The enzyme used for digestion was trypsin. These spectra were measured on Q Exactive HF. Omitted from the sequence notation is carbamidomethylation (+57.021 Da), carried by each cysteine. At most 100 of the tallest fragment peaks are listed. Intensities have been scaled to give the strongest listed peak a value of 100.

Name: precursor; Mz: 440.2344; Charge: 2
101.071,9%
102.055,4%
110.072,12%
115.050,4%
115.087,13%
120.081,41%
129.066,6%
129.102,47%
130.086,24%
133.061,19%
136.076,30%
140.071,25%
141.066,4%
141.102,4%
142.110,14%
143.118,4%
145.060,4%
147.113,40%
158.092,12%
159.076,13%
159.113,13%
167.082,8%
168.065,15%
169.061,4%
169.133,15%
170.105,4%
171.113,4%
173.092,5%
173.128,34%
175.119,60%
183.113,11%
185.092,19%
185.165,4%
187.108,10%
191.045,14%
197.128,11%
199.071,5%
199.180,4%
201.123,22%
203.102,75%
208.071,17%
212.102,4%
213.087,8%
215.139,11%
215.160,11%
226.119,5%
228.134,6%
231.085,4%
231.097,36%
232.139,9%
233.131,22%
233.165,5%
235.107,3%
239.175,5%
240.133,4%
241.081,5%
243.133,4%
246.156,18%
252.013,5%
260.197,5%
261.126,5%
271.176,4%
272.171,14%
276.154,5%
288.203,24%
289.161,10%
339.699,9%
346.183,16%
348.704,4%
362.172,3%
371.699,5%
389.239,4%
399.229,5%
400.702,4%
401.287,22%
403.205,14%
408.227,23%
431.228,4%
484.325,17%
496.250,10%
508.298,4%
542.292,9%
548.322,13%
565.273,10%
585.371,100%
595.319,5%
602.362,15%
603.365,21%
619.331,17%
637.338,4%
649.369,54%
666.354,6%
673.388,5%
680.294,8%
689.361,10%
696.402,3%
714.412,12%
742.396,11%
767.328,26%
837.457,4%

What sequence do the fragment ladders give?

The precursor at m/z 440.2344, charge 2+, has a neutral mass of 878.454 Da.

The y ions, taken from the C-terminus, build up from water plus a proton (19.018):
y1 175.119: +156.101 = R
y2 288.203: +113.084 = L/I
y3 401.287: +113.084 = L/I
y4 548.322: +147.035 = M(+15.99)
y5 649.369: +101.047 = T
Intact peptide (MH+) less the final y ion: 230.09 = a gap that could be E + T, or M + V

The steps fix (230.09 Da)TM[+15.9949]LLR, where a mass stands for residues that they leave open. L = Leu or Ile.

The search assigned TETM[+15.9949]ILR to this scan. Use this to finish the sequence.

230.09 Da is TE, whose residues add up to 230.090.
The peptide's calculated mass is 878.453 Da.

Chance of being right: 99%
Ion assignments:
mz,ion
585.371,y5-CH4SO
203.102,a2
175.119,y1
649.369,y5
231.097,b2
288.203,y2
401.287,y3
484.325,y4-CH4SO
548.322,y4
158.092,y1-NH3
714.412,y6-CH4SO
213.087,b2-H2O
271.176,y2-NH3
102.055,imm. E
431.228,precursor-H2O(2+)
362.172,internal-TM[+15.9949]I